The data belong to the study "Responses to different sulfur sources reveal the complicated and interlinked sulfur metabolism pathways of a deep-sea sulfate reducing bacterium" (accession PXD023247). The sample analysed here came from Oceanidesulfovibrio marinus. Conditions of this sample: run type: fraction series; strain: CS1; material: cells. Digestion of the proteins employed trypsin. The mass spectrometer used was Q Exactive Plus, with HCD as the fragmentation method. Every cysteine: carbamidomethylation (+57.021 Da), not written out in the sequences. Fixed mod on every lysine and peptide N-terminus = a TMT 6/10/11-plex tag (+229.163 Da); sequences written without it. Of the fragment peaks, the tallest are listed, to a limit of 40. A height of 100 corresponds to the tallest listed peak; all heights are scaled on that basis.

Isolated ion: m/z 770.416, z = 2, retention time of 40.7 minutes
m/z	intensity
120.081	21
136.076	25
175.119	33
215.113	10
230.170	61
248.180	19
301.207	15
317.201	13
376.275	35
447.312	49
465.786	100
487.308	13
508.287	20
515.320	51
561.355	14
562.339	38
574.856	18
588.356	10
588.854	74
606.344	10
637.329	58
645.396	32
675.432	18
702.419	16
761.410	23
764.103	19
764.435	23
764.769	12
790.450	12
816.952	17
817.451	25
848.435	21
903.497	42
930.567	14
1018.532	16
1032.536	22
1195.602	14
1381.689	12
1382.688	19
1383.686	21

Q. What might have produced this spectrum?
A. SGLTSLDEYIGR [confident, 99%]

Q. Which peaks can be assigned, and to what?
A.
immonium Y: 136.076
y1+: 175.119
y2-NH3+: 215.113
intact tag: 230.170
b1+: 317.201
b3+: 487.308
y4+: 508.287
b4+: 588.356
y5+: 637.329
prec-H2O++: 761.410
b7+: 903.497
b8+: 1032.536
b9+: 1195.602